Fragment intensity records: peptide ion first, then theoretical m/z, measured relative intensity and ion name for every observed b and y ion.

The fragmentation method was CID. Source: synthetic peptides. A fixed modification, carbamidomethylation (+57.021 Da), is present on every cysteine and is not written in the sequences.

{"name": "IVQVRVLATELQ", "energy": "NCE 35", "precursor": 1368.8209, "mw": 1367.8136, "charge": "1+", "peaks": [
  {"mz": 440.29, "intensity": 0.01, "annotation": "b(4)"},
  {"mz": 596.39, "intensity": 0.10, "annotation": "b(5)"},
  {"mz": 695.46, "intensity": 0.03, "annotation": "b(6)"},
  {"mz": 808.54, "intensity": 0.05, "annotation": "b(7)"},
  {"mz": 879.58, "intensity": 0.06, "annotation": "b(8)"},
  {"mz": 929.54, "intensity": 0.04, "annotation": "y(8)"},
  {"mz": 980.63, "intensity": 0.06, "annotation": "b(9)"},
  {"mz": 1028.61, "intensity": 0.05, "annotation": "y(9)"},
  {"mz": 1109.67, "intensity": 1.00, "annotation": "b(10)"},
  {"mz": 1156.67, "intensity": 0.03, "annotation": "y(10)"},
  {"mz": 1222.75, "intensity": 0.42, "annotation": "b(11)"},
  {"mz": 1255.74, "intensity": 0.02, "annotation": "y(11)"}
]}

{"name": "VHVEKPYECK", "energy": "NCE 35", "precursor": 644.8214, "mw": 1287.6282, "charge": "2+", "peaks": [
  {"mz": 237.13, "intensity": 0.43, "annotation": "b(2)"},
  {"mz": 307.14, "intensity": 0.16, "annotation": "y(2)"},
  {"mz": 336.20, "intensity": 0.34, "annotation": "b(3)"},
  {"mz": 427.23, "intensity": 0.03, "annotation": "b(7)^2"},
  {"mz": 436.19, "intensity": 0.03, "annotation": "y(3)"},
  {"mz": 465.25, "intensity": 0.20, "annotation": "b(4)"},
  {"mz": 477.22, "intensity": 0.02, "annotation": "y(7)^2"},
  {"mz": 526.76, "intensity": 0.07, "annotation": "y(8)^2"},
  {"mz": 571.77, "intensity": 0.15, "annotation": "b(9)^2"},
  {"mz": 593.34, "intensity": 0.16, "annotation": "b(5)"},
  {"mz": 595.29, "intensity": 0.77, "annotation": "y(9)^2"},
  {"mz": 599.25, "intensity": 0.23, "annotation": "y(4)"},
  {"mz": 690.39, "intensity": 0.05, "annotation": "b(6)"},
  {"mz": 696.30, "intensity": 0.43, "annotation": "y(5)"},
  {"mz": 824.40, "intensity": 0.28, "annotation": "y(6)"},
  {"mz": 853.46, "intensity": 0.05, "annotation": "b(7)"},
  {"mz": 953.44, "intensity": 0.49, "annotation": "y(7)"},
  {"mz": 982.50, "intensity": 0.31, "annotation": "b(8)"},
  {"mz": 1052.51, "intensity": 1.00, "annotation": "y(8)"},
  {"mz": 1142.53, "intensity": 0.07, "annotation": "b(9)"}
]}

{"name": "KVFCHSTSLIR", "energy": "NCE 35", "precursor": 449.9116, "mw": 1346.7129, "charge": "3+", "peaks": [
  {"mz": 175.12, "intensity": 0.04, "annotation": "y(1)"},
  {"mz": 288.20, "intensity": 0.04, "annotation": "y(2)"},
  {"mz": 336.67, "intensity": 0.20, "annotation": "b(5)^2"},
  {"mz": 380.18, "intensity": 0.32, "annotation": "b(6)^2"},
  {"mz": 401.29, "intensity": 0.08, "annotation": "y(3)"},
  {"mz": 407.23, "intensity": 0.16, "annotation": "y(7)^2"},
  {"mz": 430.71, "intensity": 0.20, "annotation": "b(7)^2"},
  {"mz": 487.25, "intensity": 0.16, "annotation": "y(8)^2"},
  {"mz": 488.32, "intensity": 0.36, "annotation": "y(4)"},
  {"mz": 560.78, "intensity": 1.00, "annotation": "y(9)^2"},
  {"mz": 587.31, "intensity": 0.08, "annotation": "b(10)^2"},
  {"mz": 589.37, "intensity": 0.44, "annotation": "y(5)"},
  {"mz": 610.32, "intensity": 0.92, "annotation": "y(10)^2"},
  {"mz": 672.33, "intensity": 0.12, "annotation": "b(5)"},
  {"mz": 676.40, "intensity": 0.36, "annotation": "y(6)"},
  {"mz": 813.46, "intensity": 0.08, "annotation": "y(7)"}
]}

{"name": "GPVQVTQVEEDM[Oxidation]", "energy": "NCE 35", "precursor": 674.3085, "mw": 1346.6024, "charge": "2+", "peaks": [
  {"mz": 254.15, "intensity": 0.08, "annotation": "b(3)"},
  {"mz": 281.08, "intensity": 0.27, "annotation": "y(2)"},
  {"mz": 382.21, "intensity": 0.18, "annotation": "b(4)"},
  {"mz": 410.12, "intensity": 0.28, "annotation": "y(3)"},
  {"mz": 481.28, "intensity": 0.70, "annotation": "b(5)"},
  {"mz": 539.17, "intensity": 0.63, "annotation": "y(4)"},
  {"mz": 582.32, "intensity": 0.36, "annotation": "b(6)"},
  {"mz": 638.23, "intensity": 0.57, "annotation": "y(5)"},
  {"mz": 710.38, "intensity": 0.39, "annotation": "b(7)"},
  {"mz": 766.29, "intensity": 0.30, "annotation": "y(6)"},
  {"mz": 809.45, "intensity": 1.00, "annotation": "b(8)"},
  {"mz": 867.34, "intensity": 0.99, "annotation": "y(7)"},
  {"mz": 938.49, "intensity": 0.52, "annotation": "b(9)"},
  {"mz": 966.41, "intensity": 0.25, "annotation": "y(8)"},
  {"mz": 1067.54, "intensity": 0.42, "annotation": "b(10)"},
  {"mz": 1094.47, "intensity": 0.23, "annotation": "y(9)"},
  {"mz": 1182.56, "intensity": 0.28, "annotation": "b(11)"}
]}

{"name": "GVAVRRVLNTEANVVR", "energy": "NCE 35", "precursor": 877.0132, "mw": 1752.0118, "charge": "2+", "peaks": [
  {"mz": 483.30, "intensity": 0.03, "annotation": "b(5)"},
  {"mz": 558.34, "intensity": 0.12, "annotation": "y(5)"},
  {"mz": 598.35, "intensity": 0.05, "annotation": "b(11)^2"},
  {"mz": 635.86, "intensity": 0.02, "annotation": "y(11)^2"},
  {"mz": 687.38, "intensity": 0.02, "annotation": "y(6)"},
  {"mz": 690.89, "intensity": 0.01, "annotation": "b(13)^2"},
  {"mz": 713.92, "intensity": 0.01, "annotation": "y(12)^2"},
  {"mz": 740.42, "intensity": 0.04, "annotation": "b(14)^2"},
  {"mz": 788.43, "intensity": 0.04, "annotation": "y(7)"},
  {"mz": 789.96, "intensity": 0.07, "annotation": "b(15)^2"},
  {"mz": 798.97, "intensity": 1.00, "annotation": "y(14)^2"},
  {"mz": 848.50, "intensity": 0.14, "annotation": "y(15)^2"},
  {"mz": 851.56, "intensity": 0.05, "annotation": "b(8)"},
  {"mz": 902.47, "intensity": 0.01, "annotation": "y(8)"},
  {"mz": 965.60, "intensity": 0.03, "annotation": "b(9)"},
  {"mz": 1015.55, "intensity": 0.02, "annotation": "y(9)"},
  {"mz": 1114.62, "intensity": 0.05, "annotation": "y(10)"},
  {"mz": 1195.69, "intensity": 0.04, "annotation": "b(11)"},
  {"mz": 1270.72, "intensity": 0.03, "annotation": "y(11)"},
  {"mz": 1578.91, "intensity": 0.02, "annotation": "b(15)"}
]}

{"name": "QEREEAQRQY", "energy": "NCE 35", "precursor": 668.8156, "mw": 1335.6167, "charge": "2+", "peaks": [
  {"mz": 258.11, "intensity": 0.02, "annotation": "b(2)"},
  {"mz": 310.14, "intensity": 0.06, "annotation": "y(2)"},
  {"mz": 414.21, "intensity": 0.06, "annotation": "b(3)"},
  {"mz": 462.21, "intensity": 0.07, "annotation": "y(7)^2"},
  {"mz": 466.24, "intensity": 0.07, "annotation": "y(3)"},
  {"mz": 514.25, "intensity": 0.52, "annotation": "b(8)^2"},
  {"mz": 540.27, "intensity": 1.00, "annotation": "y(8)^2"},
  {"mz": 543.25, "intensity": 0.05, "annotation": "b(4)"},
  {"mz": 578.28, "intensity": 0.81, "annotation": "b(9)^2"},
  {"mz": 594.30, "intensity": 0.09, "annotation": "y(4)"},
  {"mz": 604.79, "intensity": 0.03, "annotation": "y(9)^2"},
  {"mz": 665.34, "intensity": 0.03, "annotation": "y(5)"},
  {"mz": 672.29, "intensity": 0.04, "annotation": "b(5)"},
  {"mz": 743.33, "intensity": 0.04, "annotation": "b(6)"},
  {"mz": 794.38, "intensity": 0.15, "annotation": "y(6)"},
  {"mz": 871.39, "intensity": 0.09, "annotation": "b(7)"},
  {"mz": 923.42, "intensity": 0.15, "annotation": "y(7)"},
  {"mz": 1027.49, "intensity": 0.07, "annotation": "b(8)"}
]}

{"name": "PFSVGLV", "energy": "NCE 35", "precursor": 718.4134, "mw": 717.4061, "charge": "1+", "peaks": [
  {"mz": 231.17, "intensity": 0.01, "annotation": "y(2)"},
  {"mz": 245.13, "intensity": 0.05, "annotation": "b(2)"},
  {"mz": 332.16, "intensity": 0.10, "annotation": "b(3)"},
  {"mz": 387.26, "intensity": 0.04, "annotation": "y(4)"},
  {"mz": 431.23, "intensity": 0.10, "annotation": "b(4)"},
  {"mz": 474.29, "intensity": 0.05, "annotation": "y(5)"},
  {"mz": 488.25, "intensity": 0.08, "annotation": "b(5)"},
  {"mz": 601.33, "intensity": 1.00, "annotation": "b(6)"}
]}